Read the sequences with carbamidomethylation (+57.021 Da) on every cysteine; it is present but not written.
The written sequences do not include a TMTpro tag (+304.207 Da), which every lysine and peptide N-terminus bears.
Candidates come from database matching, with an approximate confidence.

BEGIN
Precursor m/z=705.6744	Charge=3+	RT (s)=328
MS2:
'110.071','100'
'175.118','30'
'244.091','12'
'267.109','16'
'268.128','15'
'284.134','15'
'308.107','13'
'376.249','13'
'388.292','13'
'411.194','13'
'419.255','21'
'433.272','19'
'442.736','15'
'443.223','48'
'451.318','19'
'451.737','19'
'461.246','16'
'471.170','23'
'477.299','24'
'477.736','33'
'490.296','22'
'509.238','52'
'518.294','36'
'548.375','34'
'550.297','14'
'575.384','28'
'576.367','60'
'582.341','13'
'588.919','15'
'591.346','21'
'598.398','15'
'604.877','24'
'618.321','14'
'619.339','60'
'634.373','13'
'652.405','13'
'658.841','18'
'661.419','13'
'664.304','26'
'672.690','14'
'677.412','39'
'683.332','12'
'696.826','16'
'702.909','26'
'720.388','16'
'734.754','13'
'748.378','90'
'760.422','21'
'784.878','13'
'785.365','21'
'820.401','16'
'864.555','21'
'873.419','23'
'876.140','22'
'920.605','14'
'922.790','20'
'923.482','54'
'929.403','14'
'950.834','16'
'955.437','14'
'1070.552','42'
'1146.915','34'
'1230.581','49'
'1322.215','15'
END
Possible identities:
1. NAEEHCFYIEETLR: 0.99
Calculated mass: 2114.0063 Da
Mass error: -2.3 ppm
Matched intensity: 39%
Bonds covered: 10 of 13
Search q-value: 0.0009
From protein: EMILIN-2 (EMILIN2, Q9BXX0)
Measured neutral mass: 2114.001 Da
Fragment matches:
ion	m/z
y1	175.118
y4	518.294
y6	760.422
y7	923.482
y8	1070.552
y9	1230.581
b1	419.255
b2	490.296
b3	619.339
b4	748.378
b5 2+	443.223
a3	591.346
a4	720.388
internal-CFY	471.170
immonium H	110.071

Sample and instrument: Origin (species): Homo sapiens. Sample details: run type: fraction series; material: spinal cord tissue; extract: high-pH reversed-phase peptide fraction; fraction: 43. The protease here was trypsin. Which instrument and fragmentation? Orbitrap Astral and HCD.